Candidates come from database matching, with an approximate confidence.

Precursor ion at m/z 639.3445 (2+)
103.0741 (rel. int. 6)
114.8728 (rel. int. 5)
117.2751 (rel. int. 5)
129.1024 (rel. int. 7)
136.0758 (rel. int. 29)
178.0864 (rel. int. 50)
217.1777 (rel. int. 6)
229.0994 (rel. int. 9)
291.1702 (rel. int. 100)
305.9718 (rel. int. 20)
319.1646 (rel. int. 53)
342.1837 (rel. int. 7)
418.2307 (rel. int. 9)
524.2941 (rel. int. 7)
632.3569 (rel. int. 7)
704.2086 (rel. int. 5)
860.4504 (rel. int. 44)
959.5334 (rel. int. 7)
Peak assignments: 129.1024: y1-18; 136.0758: Imm-Y; 178.0864: a1; 229.0994: int(PM); 291.1702: a2; 319.1646: b2; 342.1837: int(PML); 418.2307: b3; 632.3569: y6; 860.4504: b7; 959.5334: b8
Putative peptide: (ac)-YIVPMLTVDGK
Conf.: fairly high, 85%
Other contenders: nothing close
Elemental formula: C59H96N12O17S | Monoisotopic mass: 1276.6737 Da | Mass error: +0.6 ppm | Intensity explained: 85% | Protein: Aldo-keto reductase family 1 member A1 (AKR1A1, P14550) | Protein positions: 298-308 | Taxon: Homo sapiens | Residues whose order the peaks leave open: Y1-I2, P4-M5, L6-T7, D9-K11

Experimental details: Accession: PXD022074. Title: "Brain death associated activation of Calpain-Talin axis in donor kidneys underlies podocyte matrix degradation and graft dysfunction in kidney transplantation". Material from Homo sapiens was analysed. Digestion enzyme: trypsin. Instrument of acquisition: Q Exactive HF.